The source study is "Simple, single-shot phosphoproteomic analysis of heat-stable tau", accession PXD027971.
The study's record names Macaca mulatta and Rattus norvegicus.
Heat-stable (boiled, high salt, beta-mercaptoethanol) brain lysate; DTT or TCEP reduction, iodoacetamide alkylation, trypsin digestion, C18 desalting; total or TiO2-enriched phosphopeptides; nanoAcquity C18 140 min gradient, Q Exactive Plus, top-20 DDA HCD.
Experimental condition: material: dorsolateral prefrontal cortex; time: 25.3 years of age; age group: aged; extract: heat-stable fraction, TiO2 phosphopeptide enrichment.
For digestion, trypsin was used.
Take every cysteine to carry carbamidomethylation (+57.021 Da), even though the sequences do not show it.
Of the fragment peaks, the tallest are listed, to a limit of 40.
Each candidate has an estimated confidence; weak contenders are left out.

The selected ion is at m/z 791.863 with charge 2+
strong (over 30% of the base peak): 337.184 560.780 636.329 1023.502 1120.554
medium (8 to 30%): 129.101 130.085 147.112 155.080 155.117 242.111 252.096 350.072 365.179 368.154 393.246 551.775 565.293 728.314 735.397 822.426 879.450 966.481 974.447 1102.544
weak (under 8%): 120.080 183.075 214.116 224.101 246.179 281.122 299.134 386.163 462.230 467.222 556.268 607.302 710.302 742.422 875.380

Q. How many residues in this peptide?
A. The peptide is 16 residues long.

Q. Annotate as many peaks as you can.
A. 120.08 imm(F), 129.10 y1-H2O, 130.09 y1-NH3, 147.11 y1, 155.08 a2, 183.08 b2, 224.10 int. PGS-H2O, 242.11 int. PGS, 246.18 y2, 252.10 b3-H3PO4, 299.13 int. PGSG, 350.07 b3, 365.18 b4-H3PO4, 386.16 int. PGSGS, 393.25 y3, 462.23 b5-H3PO4, 551.78 y12-H2O++, 560.78 y12++, 565.29 y5, 636.33 y6, 735.40 y7, 822.43 y8, 879.45 y9, 966.48 y10, 1023.50 y11, 1102.54 y12-H2O, 1120.55 y12

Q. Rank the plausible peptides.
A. [Gln->pyro-Glu]-QAS[Phospho]LPGSGSVAGDFVK - 0.99

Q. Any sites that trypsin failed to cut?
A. None were missed.